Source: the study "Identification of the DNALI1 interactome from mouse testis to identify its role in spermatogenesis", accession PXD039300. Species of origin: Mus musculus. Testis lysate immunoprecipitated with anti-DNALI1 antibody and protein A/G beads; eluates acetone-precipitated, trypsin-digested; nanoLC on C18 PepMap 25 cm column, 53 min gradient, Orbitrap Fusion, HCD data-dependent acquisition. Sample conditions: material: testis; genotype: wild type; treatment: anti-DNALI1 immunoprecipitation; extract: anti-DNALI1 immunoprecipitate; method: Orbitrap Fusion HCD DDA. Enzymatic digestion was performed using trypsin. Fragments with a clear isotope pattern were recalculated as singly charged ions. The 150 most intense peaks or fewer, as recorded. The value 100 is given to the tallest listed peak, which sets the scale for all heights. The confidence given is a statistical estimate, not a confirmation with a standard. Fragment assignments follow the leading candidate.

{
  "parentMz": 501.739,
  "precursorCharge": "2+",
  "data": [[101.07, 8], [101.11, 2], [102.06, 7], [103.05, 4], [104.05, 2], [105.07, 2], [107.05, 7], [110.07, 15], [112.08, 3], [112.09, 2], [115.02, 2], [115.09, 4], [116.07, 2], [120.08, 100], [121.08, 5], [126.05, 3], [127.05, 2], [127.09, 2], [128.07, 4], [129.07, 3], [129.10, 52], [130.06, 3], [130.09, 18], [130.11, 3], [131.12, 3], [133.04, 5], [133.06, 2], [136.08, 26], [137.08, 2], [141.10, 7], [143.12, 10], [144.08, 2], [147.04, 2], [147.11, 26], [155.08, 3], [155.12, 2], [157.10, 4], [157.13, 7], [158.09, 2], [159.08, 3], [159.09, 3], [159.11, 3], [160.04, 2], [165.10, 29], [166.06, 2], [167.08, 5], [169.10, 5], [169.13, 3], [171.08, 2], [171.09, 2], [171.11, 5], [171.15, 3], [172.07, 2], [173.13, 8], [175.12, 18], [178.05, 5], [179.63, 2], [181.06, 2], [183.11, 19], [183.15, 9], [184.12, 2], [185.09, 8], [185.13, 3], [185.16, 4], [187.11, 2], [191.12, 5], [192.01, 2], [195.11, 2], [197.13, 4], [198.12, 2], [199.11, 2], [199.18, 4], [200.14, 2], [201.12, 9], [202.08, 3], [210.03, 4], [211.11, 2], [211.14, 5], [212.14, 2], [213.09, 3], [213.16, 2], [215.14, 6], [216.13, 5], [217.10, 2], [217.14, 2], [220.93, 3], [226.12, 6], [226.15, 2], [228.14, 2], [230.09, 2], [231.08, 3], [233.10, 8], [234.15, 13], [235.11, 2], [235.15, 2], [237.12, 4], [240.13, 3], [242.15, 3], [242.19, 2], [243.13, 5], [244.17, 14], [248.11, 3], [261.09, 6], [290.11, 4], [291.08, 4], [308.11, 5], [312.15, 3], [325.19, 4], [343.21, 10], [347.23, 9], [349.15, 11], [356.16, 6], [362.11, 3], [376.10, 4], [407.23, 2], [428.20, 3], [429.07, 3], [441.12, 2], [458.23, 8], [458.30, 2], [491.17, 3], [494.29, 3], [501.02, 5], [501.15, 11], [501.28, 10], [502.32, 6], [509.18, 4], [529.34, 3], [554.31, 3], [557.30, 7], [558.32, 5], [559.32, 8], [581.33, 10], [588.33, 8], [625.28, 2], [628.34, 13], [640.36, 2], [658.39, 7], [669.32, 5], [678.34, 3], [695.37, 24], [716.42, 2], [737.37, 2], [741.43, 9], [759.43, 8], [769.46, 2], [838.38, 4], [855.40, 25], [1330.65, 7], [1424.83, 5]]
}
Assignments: 147.11 [y1]; 234.15 [y2]; 347.23 [y3]; 494.29 [y4]; 581.33 [y5]; 695.37 [y6]; 855.40 [y7]; 428.20 [y7++]; 308.11 [b2]; 509.18 [b4]; 129.10 [y1-H2O]; 130.09 [y1-NH3]; 216.13 [y2-H2O]; 838.38 [y7-NH3]; 491.17 [b4-H2O]; 349.15 [internal NSF]; 362.11 [internal C(+57.02)NS]; 101.11 [K immonium]; 120.08 [F immonium]; 133.04 [C(cam) immonium]; 121.08 [F immonium iso1]; 130.11 [y1-H2O iso1]; 217.14 [y2-H2O iso1]; 235.15 [y2 iso1]
First choice: FC(+57.02)NSFLSK - 99%
Theoretical neutral mass: 1001.4641 Da; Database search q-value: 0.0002; Neutral mass: 1001.463 Da; Residues whose order the peaks leave open: none